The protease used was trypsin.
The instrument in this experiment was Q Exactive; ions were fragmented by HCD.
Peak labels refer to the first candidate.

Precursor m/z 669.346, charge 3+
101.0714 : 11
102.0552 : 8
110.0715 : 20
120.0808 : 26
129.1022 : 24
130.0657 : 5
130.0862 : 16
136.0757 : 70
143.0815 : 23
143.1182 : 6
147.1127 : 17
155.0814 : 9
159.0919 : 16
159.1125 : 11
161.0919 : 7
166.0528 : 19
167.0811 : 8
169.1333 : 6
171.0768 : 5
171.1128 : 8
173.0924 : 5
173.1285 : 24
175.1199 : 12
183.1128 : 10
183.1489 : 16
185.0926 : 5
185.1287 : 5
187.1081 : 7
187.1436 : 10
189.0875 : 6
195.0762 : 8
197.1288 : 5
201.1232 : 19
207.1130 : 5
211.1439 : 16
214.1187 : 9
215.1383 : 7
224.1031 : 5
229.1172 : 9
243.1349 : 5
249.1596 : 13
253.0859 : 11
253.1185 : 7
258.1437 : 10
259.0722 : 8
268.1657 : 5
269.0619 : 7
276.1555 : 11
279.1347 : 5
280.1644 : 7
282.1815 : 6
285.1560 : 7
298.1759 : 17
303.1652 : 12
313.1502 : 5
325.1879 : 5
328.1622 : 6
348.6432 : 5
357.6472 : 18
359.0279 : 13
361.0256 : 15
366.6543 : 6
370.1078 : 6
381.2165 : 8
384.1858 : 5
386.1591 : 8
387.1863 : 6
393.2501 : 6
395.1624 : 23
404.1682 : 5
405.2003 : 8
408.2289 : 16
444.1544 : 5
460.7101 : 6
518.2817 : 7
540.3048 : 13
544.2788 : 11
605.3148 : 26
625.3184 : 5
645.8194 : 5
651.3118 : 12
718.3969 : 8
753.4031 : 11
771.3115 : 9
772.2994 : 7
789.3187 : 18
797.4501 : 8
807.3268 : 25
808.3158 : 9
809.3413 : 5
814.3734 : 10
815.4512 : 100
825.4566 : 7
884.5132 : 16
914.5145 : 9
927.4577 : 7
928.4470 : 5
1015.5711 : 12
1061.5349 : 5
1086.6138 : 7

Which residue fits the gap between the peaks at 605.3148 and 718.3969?
Observed 113.0821, residue mass 113.0841, matched to leucine or isoleucine (L/I).

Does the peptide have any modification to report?
Yes. Reportable: oxidation on M2.

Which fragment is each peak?
| m/z | ion |
|---|---|
| 147.11 | y1 |
| 276.16 | y2 |
| 405.20 | y3 |
| 518.28 | y4 |
| 605.31 | y5 |
| 303.17 | y5 2+ |
| 718.40 | y6 |
| 815.45 | y7 |
| 408.23 | y7 2+ |
| 914.51 | y8 |
| 1015.57 | y9 |
| 1086.61 | y10 |
| 807.33 | b9 |
| 129.10 | y1-H2O |
| 130.09 | y1-NH3 |
| 258.14 | y2-H2O |
| 130.07 | y2-NH3 2+ |
| 387.19 | y3-H2O |
| 797.45 | y7-H2O |
| 259.07 | b2-NH3 |
| 444.15 | b5-NH3 |
| 789.32 | b9-H2O |
| 927.46 | b11-CH4SO |
| 101.07 | a1 |
| 280.16 | internal TVP-H2O |
| 298.18 | internal TVP |
| 540.30 | internal PLSLE |
| 102.06 | immonium E |

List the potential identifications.
1. QM(+15.99)AGGSTTGLATVPLSLEEK - 99%

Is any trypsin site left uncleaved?
Missed sites: 0.

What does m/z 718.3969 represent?
The peak at m/z 718.3969 is y6: the last 6 residues (LSLEEK), charge 1+.

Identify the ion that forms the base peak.
m/z 815.4512 is due to y7, that is, the last 7 residues (PLSLEEK), charge 1+.

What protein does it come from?
Polyadenylate-binding protein 2 (Pabp2, Q7KNF2), residues 71 to 90.